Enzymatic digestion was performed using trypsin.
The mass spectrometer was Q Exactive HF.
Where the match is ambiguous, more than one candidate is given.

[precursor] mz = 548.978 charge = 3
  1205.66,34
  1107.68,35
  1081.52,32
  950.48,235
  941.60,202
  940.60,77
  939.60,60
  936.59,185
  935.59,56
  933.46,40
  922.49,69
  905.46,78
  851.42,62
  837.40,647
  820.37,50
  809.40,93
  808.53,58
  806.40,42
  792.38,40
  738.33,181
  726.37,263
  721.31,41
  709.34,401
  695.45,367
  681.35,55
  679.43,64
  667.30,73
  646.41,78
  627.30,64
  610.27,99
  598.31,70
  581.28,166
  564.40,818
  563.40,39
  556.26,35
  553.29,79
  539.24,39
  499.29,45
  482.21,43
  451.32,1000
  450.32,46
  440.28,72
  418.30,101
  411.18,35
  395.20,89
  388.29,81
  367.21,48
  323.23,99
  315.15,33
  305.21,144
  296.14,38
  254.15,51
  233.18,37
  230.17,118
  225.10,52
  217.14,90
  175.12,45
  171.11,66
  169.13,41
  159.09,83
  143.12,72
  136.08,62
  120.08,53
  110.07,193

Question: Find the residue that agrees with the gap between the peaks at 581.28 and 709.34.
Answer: The two peaks differ by 128.06; this matches glutamine (Q), residue mass 128.06.

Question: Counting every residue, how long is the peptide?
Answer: 11 amino acid residues.

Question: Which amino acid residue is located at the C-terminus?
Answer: Lysine, K.

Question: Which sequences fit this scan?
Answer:
* VASHWQQLMLK[+304.2071] (99%)

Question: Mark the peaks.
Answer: 451.32 is y(1), 564.40 is y(2), 695.45 is y(3), 808.53 is y(4), 936.59 is y(5), 171.11 is b(2), 395.20 is b(4), 581.28 is b(5), 709.34 is b(6), 837.40 is b(7), 950.48 is b(8), 1081.52 is b(9), 820.37 is b(7)-NH3, 933.46 is b(8)-NH3, 143.12 is a(2), 367.21 is a(4), 553.29 is a(5), 681.35 is a(6), 809.40 is a(7), 922.49 is a(8), 225.10 is internal SH, 296.14 is internal ASH, 315.15 is internal WQ, 411.18 is internal SHW, 482.21 is internal ASHW, 539.24 is internal SHWQ, 110.07 is Imm-H, 159.09 is Imm-W, 305.21 is tag ion

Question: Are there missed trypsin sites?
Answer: No.

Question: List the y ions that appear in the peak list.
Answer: y1, y2, y3, y4 and y5.